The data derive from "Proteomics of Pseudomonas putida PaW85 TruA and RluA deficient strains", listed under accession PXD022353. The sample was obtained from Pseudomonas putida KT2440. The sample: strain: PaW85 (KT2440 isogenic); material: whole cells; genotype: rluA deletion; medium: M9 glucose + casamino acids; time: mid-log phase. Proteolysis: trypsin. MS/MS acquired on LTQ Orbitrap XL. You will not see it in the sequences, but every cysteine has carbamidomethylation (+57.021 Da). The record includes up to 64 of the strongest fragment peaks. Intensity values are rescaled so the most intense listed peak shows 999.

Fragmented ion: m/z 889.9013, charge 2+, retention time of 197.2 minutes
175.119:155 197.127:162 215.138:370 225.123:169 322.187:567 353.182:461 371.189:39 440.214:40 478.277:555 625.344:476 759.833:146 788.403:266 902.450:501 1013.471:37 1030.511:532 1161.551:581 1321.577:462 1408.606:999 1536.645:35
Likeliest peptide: ELQSCMQNYFGVFR 99%
Modified residues: only the fixed ones
Molecular formula: C78H115N21O23S2
Share of listed intensity explained: 97%
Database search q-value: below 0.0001
Organism: Pseudomonas putida
Order not shown by the fragments: E1-Q3, G11-V12
Fragment matches: {"y1 +R": 175.119, "y2 +F": 322.187, "y4 +GV": 478.277, "y5 +F": 625.344, "y6 +Y": 788.403, "y7 +N": 902.450, "y8 +Q": 1030.511, "y9 +M": 1161.551, "y10 +C": 1321.577, "y11 +S": 1408.606, "b3 +ELQ": 371.189, "y8-NH3": 1013.471, "y12-H2O²⁺": 759.833, "b2-H2O": 225.123, "b3-H2O": 353.182, "b4-H2O": 440.214, "a2": 215.138}